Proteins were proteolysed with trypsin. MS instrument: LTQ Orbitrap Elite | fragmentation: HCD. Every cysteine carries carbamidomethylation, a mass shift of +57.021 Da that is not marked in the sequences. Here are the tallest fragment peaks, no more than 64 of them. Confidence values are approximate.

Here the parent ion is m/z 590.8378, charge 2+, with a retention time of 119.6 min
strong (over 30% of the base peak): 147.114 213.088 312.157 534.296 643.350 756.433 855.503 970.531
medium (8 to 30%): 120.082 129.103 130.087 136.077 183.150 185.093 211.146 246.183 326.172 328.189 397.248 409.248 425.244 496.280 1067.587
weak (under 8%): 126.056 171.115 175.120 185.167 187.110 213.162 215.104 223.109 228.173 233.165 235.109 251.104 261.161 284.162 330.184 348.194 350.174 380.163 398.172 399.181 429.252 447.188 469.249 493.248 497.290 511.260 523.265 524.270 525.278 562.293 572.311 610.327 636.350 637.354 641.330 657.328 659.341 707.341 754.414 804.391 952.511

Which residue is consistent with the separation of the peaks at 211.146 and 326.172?
Between the peaks lies a gap of 115.026, matching aspartate (D), for which the residue mass is 115.027.

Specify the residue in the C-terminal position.
It is lysine (K).

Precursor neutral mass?
1179.661 Da, the result of (m/z minus 1.00728) times 2.

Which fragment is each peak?
y1 +K = 147.114, y2 +V = 246.183, y3 +Y = 409.248, y4 +S = 496.280, y5 +F = 643.350, y6 +L = 756.433, y7 +V = 855.503, y8 +D = 970.531, y9 +P = 1067.587, y9 2+ = 534.296, b2 +LP = 211.146, b3 +D = 326.172, b4 +V = 425.244, y1-H2O = 129.103, y1-NH3 = 130.087, y2-H2O = 228.173, b7-H2O = 754.414, a2 = 183.150, a4 = 397.248, int(PD-CO) = 185.093, int(VL-CO) = 185.167, int(DV-CO) = 187.110, int(PD) = 213.088, int(VL) = 213.162, int(DV) = 215.104, int(SY-CO) = 223.109, int(LF-CO) = 233.165, int(FS) = 235.109, int(SY) = 251.104, int(LF) = 261.161, int(PDV) = 312.157, int(DVL) = 328.189, int(LFS-H2O) = 330.184, int(LFS) = 348.194, int(SYV) = 350.174, int(FSY-H2O) = 380.163, int(FSY) = 398.172, int(LFSY) = 511.260, int(PDVLF) = 572.311, int(PDVLFS) = 659.341, imm. F = 120.082, imm. Y = 136.077

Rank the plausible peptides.
LPDVLFSYVK [almost certain, 99%]

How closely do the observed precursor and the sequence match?
Calculated m/z 590.8343 implies an error of +6.0 ppm.

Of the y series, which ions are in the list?
y1, y2, y3, y4, y5, y6, y7, y8 and y9.

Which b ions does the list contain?
b2, b3 and b4.